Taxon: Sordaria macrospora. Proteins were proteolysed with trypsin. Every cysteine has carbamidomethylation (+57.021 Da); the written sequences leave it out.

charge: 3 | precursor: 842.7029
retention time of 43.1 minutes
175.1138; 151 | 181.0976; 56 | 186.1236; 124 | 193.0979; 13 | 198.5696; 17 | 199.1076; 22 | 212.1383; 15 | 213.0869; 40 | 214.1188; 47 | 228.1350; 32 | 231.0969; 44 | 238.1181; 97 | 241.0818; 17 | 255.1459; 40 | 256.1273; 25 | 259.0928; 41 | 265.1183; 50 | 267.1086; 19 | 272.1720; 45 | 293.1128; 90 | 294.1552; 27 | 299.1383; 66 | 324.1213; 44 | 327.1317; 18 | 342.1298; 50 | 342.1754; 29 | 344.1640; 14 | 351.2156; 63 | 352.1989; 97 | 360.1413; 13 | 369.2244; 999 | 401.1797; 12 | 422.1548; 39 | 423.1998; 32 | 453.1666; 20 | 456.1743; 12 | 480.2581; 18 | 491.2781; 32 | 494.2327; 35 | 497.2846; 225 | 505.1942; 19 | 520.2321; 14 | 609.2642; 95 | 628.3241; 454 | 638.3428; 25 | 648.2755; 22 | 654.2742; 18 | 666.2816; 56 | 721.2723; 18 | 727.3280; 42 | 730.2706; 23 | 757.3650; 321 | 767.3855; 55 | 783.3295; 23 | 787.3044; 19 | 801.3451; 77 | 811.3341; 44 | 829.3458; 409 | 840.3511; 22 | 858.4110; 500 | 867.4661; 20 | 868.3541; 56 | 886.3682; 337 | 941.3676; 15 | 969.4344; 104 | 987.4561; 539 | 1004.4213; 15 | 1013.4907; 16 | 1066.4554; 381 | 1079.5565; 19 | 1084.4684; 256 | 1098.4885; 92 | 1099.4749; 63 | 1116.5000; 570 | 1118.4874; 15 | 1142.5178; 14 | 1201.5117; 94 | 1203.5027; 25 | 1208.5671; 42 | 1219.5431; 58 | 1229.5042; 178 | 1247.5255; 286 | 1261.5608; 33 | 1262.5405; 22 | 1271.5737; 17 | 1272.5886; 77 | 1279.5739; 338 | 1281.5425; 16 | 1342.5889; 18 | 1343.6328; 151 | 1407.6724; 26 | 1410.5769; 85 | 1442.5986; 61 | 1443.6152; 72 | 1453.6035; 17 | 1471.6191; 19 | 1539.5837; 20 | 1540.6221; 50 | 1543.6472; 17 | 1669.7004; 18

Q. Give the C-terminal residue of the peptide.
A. R (arginine).

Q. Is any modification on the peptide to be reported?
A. Modifications to report: none.

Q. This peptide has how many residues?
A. 22 residues long.

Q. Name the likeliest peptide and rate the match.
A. {"VGHEADGYGPTYYEETEMQPPR": "high"}

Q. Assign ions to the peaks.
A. {"369.2244": "y3+", "1116.5000": "y9+", "987.4561": "y8+", "858.4110": "y7+", "628.3241": "y5+", "829.3458": "b8+", "1066.4554": "b11-H2O+", "1279.5739": "y10+", "886.3682": "b9+", "757.3650": "y6+", "1247.5255": "b12+", "1084.4684": "b11+", "497.2846": "y4+", "1229.5042": "b12-H2O+", "969.4344": "y8-H2O+", "238.1181": "GPT-H2O internal", "352.1989": "y3-NH3+", "609.2642": "b6+", "1098.4885": "y9-H2O+", "293.1128": "YE internal", "1410.5769": "b13+", "299.1383": "YY-CO internal", "1099.4749": "y9-NH3+", "351.2156": "y3-H2O+", "1219.5431": "a12+", "181.0976": "PT-H2O internal", "666.2816": "b7+", "868.3541": "b9-H2O+", "342.1298": "EET-H2O internal", "265.1183": "TY internal", "272.1720": "y2+", "811.3341": "b8-H2O+", "231.0969": "ET internal", "259.0928": "EE internal", "255.1459": "y2-NH3+", "213.0869": "ET-H2O internal", "422.1548": "YEE internal", "494.2327": "b5+", "1261.5608": "y10-H2O+", "423.1998": "b4+", "294.1552": "b3+", "256.1273": "GPT internal", "648.2755": "b7-H2O+", "1262.5405": "y10-NH3+", "199.1076": "PT internal", "267.1086": "HE internal", "480.2581": "y4-NH3+", "654.2742": "PTYYE internal", "327.1317": "YY internal", "241.0818": "EE-H2O internal", "360.1413": "EET internal", "456.1743": "YYE internal"}

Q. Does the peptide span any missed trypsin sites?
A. There are none.

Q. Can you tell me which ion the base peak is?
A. The identity of the m/z 369.2244 peak is y3+: the last 3 residues (PPR), charge 1+.

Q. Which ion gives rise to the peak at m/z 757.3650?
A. m/z 757.3650 is y6+: the last 6 residues (EMQPPR), charge 1+.